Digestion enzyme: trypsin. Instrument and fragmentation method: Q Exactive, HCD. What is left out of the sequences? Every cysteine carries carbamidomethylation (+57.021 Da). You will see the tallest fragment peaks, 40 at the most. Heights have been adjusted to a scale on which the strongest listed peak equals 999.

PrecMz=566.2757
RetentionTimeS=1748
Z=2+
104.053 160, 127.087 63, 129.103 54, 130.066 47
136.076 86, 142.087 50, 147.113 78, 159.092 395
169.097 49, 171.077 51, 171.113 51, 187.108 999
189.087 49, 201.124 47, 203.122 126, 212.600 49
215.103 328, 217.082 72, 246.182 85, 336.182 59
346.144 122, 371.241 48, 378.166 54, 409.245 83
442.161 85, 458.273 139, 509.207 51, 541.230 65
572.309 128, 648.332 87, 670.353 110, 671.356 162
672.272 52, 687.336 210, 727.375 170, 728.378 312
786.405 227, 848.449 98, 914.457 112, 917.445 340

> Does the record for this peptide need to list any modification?
Negative.

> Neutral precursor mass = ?
With 1.00728 as the proton mass, (m/z − 1.00728) × 2 = 1130.537 Da.

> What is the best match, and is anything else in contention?
DVMVDYYVK [0.99]

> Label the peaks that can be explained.
| m/z | ion |
|---|---|
| 147.113 | y1+ |
| 246.182 | y2+ |
| 409.245 | y3+ |
| 572.309 | y4+ |
| 687.336 | y5+ |
| 786.405 | y6+ |
| 917.445 | y7+ |
| 215.103 | b2+ |
| 346.144 | b3+ |
| 129.103 | y1-H2O+ |
| 187.108 | a2+ |
| 378.166 | internal VDY |
| 442.161 | internal DYY |
| 509.207 | internal MVDY |
| 541.230 | internal VDYY |
| 104.053 | immonium M |
| 136.076 | immonium Y |

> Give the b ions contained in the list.
b2 and b3.

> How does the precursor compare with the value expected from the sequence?
m/z (calc) = 566.2732; error = +4.5 ppm.